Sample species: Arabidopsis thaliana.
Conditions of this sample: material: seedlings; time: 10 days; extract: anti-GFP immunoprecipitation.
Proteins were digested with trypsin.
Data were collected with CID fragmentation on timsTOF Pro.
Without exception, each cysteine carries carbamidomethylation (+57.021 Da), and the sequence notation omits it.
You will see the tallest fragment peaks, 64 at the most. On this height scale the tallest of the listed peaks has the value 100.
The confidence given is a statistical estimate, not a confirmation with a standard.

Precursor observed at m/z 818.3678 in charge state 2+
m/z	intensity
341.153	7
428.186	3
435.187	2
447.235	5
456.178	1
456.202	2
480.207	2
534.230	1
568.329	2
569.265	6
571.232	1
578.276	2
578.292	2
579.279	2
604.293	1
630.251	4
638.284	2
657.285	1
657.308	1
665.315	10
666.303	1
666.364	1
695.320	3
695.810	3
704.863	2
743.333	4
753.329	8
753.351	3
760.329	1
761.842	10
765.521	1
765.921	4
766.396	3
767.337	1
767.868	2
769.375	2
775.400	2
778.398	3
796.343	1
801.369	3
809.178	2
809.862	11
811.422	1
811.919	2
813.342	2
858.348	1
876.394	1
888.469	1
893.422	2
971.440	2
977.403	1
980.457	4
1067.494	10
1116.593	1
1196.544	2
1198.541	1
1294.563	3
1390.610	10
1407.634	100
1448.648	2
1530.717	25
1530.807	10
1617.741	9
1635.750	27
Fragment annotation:
ion	m/z
y4	447.235
y5 +M	578.276
y6 +S	665.315
y7 +I	778.398
y8 +D	893.422
y9 +S	980.457
y10 +S	1067.494
y11 +E	1196.544
y13 +PN	1407.634
y14++ +D	761.842
b5	569.265
b7 +SS	743.333
b8 +D	858.348
b9 +I	971.440
y8-NH3	876.394
y13-NH3	1390.610
y13-H2O++	695.320
y13-NH3++	695.810
y14-NH3++	753.329
b6-H2O	638.284
precursor-NH3++	809.862
precursor	1635.750
internal PNES	428.186
internal DPNE	456.178
Possible peptides:
1) LDPNESSDISMANSR, 0.99
Modified residues: none
Calculated monoisotopic mass: 1634.7206 Da
Bonds covered: 10 of 14
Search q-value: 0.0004
Cleavage: one end was not made by the enzyme